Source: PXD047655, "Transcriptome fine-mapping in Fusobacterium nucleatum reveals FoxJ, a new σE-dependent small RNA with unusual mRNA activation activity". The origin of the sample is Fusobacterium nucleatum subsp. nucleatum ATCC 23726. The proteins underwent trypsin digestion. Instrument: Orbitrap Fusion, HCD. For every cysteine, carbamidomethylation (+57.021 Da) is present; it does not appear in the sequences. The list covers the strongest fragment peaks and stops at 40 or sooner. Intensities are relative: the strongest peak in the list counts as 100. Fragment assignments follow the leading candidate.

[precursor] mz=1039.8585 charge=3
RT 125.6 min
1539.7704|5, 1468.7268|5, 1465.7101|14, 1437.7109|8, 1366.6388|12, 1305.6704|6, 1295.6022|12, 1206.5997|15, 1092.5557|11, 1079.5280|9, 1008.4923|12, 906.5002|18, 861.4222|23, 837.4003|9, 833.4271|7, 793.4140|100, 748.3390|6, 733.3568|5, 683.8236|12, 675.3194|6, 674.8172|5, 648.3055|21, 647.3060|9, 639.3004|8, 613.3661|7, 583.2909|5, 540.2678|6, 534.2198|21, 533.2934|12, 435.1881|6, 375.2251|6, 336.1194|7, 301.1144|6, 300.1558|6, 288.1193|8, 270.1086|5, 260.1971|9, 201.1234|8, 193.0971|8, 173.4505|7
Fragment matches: y2 260.1971 | y3 375.2251 | y5 533.2934 | y7 793.4140 | y8 906.5002 | y10 1092.5557 | y11 1206.5997 | y12 1305.6704 | y13 1468.7268 | y14 1539.7704 | b6 748.3390 | b7 861.4222 | b8 1008.4923 | b9 1079.5280 | b9^2 540.2678 | b11 1295.6022 | b11^2 648.3055 | b12 1366.6388 | b12^2 683.8236 | b13 1465.7101 | b13^2 733.3568 | b11-H2O^2 639.3004 | b12-H2O^2 674.8172 | a7 833.4271 | a13 1437.7109 | internal ATD-H2O 270.1086 | internal ATD 288.1193 | internal GEI 300.1558 | internal NGE 301.1144 | internal FATD 435.1881 | internal PYSAD 534.2198 | internal PYSADL 647.3060 | b12-H2O^2 iso1 675.3194
First choice: FNRDTNIFATDAVIAYVNGEIPYSADLK
How sure: confident
Mods: none
Calculated monoisotopic mass: 3116.5455 Da
Mass error: +2.6 ppm
Explained intensity: 89%
Backbone bonds with an ion: 17 of 27
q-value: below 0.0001
Neutral mass: 3116.554 Da
Stretches of unproven order: F1-N6, T10-D11, G19-E20, P22-Y23, S24-A25, L27-K28